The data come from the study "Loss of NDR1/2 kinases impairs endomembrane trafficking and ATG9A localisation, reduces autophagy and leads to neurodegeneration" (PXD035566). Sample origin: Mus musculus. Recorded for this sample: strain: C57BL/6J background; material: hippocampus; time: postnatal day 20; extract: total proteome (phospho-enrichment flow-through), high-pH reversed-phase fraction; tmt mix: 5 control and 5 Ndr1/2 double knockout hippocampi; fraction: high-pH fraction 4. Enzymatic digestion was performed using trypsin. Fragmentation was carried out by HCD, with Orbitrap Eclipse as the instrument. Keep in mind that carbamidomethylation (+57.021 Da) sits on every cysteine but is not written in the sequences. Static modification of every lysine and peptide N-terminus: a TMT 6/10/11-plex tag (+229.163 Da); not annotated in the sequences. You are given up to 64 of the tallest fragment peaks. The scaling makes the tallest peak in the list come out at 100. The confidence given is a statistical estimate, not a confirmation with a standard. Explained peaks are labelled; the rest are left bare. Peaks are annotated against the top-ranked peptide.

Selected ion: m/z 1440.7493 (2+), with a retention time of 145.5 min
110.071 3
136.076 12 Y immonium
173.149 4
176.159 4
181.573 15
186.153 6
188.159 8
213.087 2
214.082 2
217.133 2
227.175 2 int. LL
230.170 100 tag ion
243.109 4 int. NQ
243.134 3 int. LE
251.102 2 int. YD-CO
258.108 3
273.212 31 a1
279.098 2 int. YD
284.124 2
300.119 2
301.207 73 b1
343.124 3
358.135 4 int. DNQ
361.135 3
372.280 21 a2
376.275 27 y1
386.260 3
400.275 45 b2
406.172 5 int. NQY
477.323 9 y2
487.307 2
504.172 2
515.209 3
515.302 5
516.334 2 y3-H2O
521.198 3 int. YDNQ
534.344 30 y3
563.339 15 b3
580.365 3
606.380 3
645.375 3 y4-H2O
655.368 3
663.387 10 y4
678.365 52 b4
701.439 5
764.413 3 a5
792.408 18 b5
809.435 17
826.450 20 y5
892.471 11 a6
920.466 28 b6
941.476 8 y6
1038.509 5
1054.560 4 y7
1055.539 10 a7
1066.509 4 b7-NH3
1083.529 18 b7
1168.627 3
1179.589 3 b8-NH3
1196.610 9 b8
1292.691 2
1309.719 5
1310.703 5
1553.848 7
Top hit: AVYDNQYLLETSSLLDYEGTK (confidence 99%)
Calculated mass: 2879.4846 Da
Error: -0.2 ppm
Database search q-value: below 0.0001
Protein match: Protocadherin 9 (Pcdh9, F8VPK8)
Neutral mass: 2879.484 Da
Order not shown by the fragments: L9-L14